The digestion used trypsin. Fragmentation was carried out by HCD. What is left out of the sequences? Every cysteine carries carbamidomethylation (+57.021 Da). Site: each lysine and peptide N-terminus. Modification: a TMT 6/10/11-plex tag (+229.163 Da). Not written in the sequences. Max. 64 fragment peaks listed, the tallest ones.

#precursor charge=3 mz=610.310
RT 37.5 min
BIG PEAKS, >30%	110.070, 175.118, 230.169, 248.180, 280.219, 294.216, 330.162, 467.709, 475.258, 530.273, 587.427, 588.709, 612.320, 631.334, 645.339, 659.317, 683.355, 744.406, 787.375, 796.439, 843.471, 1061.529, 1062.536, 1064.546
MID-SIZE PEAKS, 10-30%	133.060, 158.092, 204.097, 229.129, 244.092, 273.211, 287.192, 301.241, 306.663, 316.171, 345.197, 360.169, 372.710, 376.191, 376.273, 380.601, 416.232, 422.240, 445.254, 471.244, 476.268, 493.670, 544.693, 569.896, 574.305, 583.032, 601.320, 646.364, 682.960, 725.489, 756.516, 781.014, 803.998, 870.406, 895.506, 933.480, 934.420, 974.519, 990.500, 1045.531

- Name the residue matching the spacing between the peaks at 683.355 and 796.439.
  Delta = 113.084; match: leucine or isoleucine (L/I) (residue mass 113.084).

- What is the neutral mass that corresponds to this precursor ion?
  1827.908 Da. Working: subtract the proton mass 1.00728 from the m/z, then multiply by 3.

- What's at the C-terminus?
  Arginine, symbol R.

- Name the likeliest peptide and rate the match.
  DANEQM(ox)VLAHVSNR
Chance of being right: 0.99

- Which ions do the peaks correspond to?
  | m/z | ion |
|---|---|
| 110.070 | immonium H |
| 158.092 | y1-NH3 |
| 175.118 | y1 |
| 229.129 | y4-H2O 2+ |
| 230.169 | cleaved tag |
| 306.663 | y5 2+ |
| 345.197 | b1 |
| 376.191 | y3 |
| 416.232 | b2 |
| 475.258 | y4 |
| 530.273 | b3 |
| 612.320 | y5 |
| 659.317 | b4 |
| 683.355 | y6 |
| 787.375 | b5 |
| 796.439 | y7 |
| 870.406 | b6-CH4SO |
| 895.506 | y8 |
| 934.420 | b6 |
Probably co-isolated: GSAEAVVMAR, 2+, precursor 610.34. Ions: b5 645.339, y6 646.364, b6 744.406, b7 843.471, y9 933.480, b8 974.519